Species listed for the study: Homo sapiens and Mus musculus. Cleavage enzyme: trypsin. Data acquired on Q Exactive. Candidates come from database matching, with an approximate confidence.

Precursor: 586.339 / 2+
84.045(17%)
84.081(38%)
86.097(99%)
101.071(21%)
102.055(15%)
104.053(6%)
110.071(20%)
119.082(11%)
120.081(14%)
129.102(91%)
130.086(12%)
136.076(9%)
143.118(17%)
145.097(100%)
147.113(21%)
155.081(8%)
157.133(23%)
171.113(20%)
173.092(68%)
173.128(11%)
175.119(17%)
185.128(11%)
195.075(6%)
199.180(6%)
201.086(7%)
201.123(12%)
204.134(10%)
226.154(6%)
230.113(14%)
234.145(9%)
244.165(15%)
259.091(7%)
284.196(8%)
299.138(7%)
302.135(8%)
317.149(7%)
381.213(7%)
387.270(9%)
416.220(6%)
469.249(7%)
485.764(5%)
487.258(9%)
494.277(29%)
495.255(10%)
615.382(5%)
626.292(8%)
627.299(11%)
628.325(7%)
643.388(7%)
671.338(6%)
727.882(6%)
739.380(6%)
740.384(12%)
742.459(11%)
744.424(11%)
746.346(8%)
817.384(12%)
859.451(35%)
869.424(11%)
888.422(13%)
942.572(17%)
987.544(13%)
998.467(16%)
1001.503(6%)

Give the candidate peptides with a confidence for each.
1. ALKDEIDVLR: very strong

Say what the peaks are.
{"175.119": "y(1)", "387.270": "y(3)", "615.382": "y(5)", "744.424": "y(6)", "859.451": "y(7)", "987.544": "y(8)", "494.277": "y(8)²⁺", "185.128": "b(2)", "485.764": "y(8)-NH3²⁺", "157.133": "a(2)", "84.045": "immonium E-H2O", "84.081": "immonium K-NH3", "86.097": "immonium L/I", "102.055": "immonium E"}

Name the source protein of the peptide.
Protein Hook homolog 1 (HOOK1, Q9UJC3, Homo sapiens), residues 301 to 310; the same sequence is also encoded elsewhere (other genes: 1).

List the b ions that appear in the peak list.
b2.

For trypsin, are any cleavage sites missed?
1 altogether: after K3.

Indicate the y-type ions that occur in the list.
y1, y3, y5, y6, y7 and y8.